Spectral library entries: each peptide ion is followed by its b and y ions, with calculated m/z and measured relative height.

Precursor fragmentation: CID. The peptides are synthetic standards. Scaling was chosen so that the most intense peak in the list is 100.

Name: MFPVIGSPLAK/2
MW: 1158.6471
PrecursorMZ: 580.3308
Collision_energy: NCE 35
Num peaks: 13
279.1162 8 b2
428.2867 2 y4
441.2764 100 y9^2+
475.2374 3 b4
515.3188 5 y5
572.3402 15 y6
588.3214 4 b5
645.3429 3 b6
685.4243 7 y7
732.3749 2 b7
784.4927 2 y8
881.5455 25 y9
1013.5488 2 b10

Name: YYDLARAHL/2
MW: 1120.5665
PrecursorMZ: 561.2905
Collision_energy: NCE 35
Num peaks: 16
269.1608 6 y2
327.1339 12 b2
340.1979 8 y3
391.6952 2 b6^2+
398.2272 15 y7^2+
442.1609 29 b3
479.7589 18 y8^2+
496.2990 100 y4
567.3362 19 y5
626.2820 1 b5
680.4202 25 y6
782.3832 7 b6
795.4471 73 y7
853.4203 13 b7
958.5105 5 y8
990.4792 3 b8

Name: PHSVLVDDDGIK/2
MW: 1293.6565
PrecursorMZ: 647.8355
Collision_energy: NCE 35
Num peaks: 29
235.1190 50 b2
260.1969 2 y2
317.2183 17 y3
322.1510 5 b3
331.6532 2 y6^2+
374.7030 1 b7^2+
421.2194 7 b4
432.2453 20 y4
437.7295 1 y8^2+
487.2637 2 y9^2+
489.7300 2 b9^2+
518.2407 4 b10^2+
530.7797 3 y10^2+
534.3035 16 b5
547.2722 23 y5
574.7828 6 b11^2+
599.3091 33 y11^2+
633.3719 22 b6
662.2991 17 y6
748.3988 14 b7
761.3676 31 y7
863.4258 15 b8
874.4517 32 y8
973.5201 23 y9
978.4527 13 b9
1035.4741 5 b10
1060.5521 100 y10
1148.5582 10 b11
1197.6110 1 y11

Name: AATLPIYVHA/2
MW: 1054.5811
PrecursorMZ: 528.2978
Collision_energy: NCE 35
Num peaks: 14
227.1139 2 y2
244.1292 8 b3
350.1949 6 y6^2+
357.2133 17 b4
406.7369 3 y7^2+
457.2607 10 y8^2+
483.7740 3 b9^2+
489.2456 2 y4
492.7793 1 y9^2+
567.3501 1 b6
602.3297 1 y5
699.3824 100 y6
812.4665 6 y7
913.5142 6 y8

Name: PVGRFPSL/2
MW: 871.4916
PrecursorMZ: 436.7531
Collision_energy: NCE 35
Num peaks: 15
132.1019 1 y1
197.1284 16 b2
254.1499 1 b3
279.1634 2 b5^2+
316.1867 6 y3
327.6897 5 b6^2+
371.2057 18 b7^2+
388.2267 2 y7^2+
410.2510 4 b4
463.2551 3 y4
557.3195 8 b5
619.3562 1 y5
676.3777 100 y6
741.4042 3 b7
775.4461 19 y7

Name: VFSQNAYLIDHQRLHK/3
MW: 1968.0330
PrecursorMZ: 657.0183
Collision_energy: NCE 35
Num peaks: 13
247.1441 5 b2
409.7408 3 y6^2+
523.7963 1 y8^2+
553.3569 2 y4
580.3384 1 y9^2+
644.8196 14 b11^2+
697.3886 5 y11^2+
754.4100 9 y12^2+
810.3781 2 b7
818.4744 8 y6
861.9553 100 y14^2+
911.9710 1 b15^2+
935.4896 10 y15^2+

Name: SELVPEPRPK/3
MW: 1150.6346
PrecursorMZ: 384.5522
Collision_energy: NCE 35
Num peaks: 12
217.0819 38 b2
249.1634 13 y4^2+
330.1660 7 b3
362.2110 85 y6^2+
411.7452 34 y7^2+
429.2344 6 b4
468.2873 100 y8^2+
497.3195 6 y4
526.2871 23 b5
532.8086 4 y9^2+
655.3297 2 b6
723.4148 8 y6

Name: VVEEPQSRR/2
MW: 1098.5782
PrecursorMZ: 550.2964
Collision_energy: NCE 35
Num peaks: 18
175.1190 13 y1
199.1441 12 b2
273.6590 4 y4^2+
322.1854 100 y5^2+
328.1867 7 b3
331.2201 4 y2
386.7067 85 y6^2+
418.2521 9 y3
451.2279 15 y7^2+
457.2293 12 b4
463.2405 3 b8^2+
500.7621 13 y8^2+
643.3634 25 y5
682.3406 1 b6
769.3727 2 b7
772.4060 5 y6
901.4486 3 y7
925.4738 19 b8

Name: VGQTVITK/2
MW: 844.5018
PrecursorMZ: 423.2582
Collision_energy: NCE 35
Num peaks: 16
147.1128 11 y1
157.0972 30 b2
230.6601 6 y4^2+
248.1605 37 y2
285.1557 30 b3
345.2133 97 y6^2+
361.2445 36 y3
373.7240 4 y7^2+
386.2034 16 b4
460.3130 24 y4
485.2718 13 b5
561.3607 100 y5
598.3559 13 b6
689.4192 74 y6
699.4036 20 b7
746.4407 97 y7